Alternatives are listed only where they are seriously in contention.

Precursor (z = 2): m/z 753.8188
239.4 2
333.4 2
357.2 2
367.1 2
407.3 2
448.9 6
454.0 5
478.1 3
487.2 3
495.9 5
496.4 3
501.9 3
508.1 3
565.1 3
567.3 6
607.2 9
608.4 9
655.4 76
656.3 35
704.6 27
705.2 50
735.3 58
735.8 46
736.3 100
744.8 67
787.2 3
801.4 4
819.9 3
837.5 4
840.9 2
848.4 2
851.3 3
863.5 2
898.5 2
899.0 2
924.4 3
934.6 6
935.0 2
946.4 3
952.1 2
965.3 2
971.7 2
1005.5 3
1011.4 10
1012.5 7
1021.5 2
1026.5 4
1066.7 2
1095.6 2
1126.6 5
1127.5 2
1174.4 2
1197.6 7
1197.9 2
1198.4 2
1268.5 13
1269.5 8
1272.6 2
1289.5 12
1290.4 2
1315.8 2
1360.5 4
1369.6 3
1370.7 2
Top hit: HTAADSSMNQMDAK (very high, 99%)
Modifications: none
Elemental formula: C58H95N19O24S2
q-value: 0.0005
Protein: General transcription and DNA repair factor IIH helicase/translocase subunit XPB/SSL2 (SSL2, Q00578)
Position in protein: 75-88
Species: Saccharomyces cerevisiae
Measured neutral mass: 1505.623 Da
Order not shown by the fragments: N9-M11
Peak identities: 744.8 = precursor-H2O^2; 1268.5 = y12; 1289.5 = b12; 1011.4 = y9; 1269.5 = y12+i; 1012.5 = y9+i; 1197.6 = y11; 1126.6 = y10; 801.4 = b8; 1026.5 = b10-NH3; 837.5 = y7; 1360.5 = b13; 1369.6 = y13; 924.4 = y8; 565.1 = b6-H2O; 478.1 = b5-H2O; 496.4 = b5; 1127.5 = y10+i; 1290.4 = b12+i; 333.4 = y3; 1272.6 = b12-NH3; 898.5 = b9-NH3; 1370.7 = y13+i

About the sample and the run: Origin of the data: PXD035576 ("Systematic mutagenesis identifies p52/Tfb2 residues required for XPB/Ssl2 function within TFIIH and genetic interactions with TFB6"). Species of origin: Saccharomyces cerevisiae. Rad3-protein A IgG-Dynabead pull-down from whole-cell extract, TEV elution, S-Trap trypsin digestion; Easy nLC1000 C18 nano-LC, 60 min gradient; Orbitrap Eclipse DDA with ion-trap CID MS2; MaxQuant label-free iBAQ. The sample: material: Rad3-protein A immunoprecipitate (TFIIH) from whole-cell extract; medium: CSM minus leucine; extract: IgG pull-down, TEV elution, trypsin digest. Protease: trypsin. Mass spectrometer: Orbitrap Eclipse. Fragment tolerance: 0.5 m/z.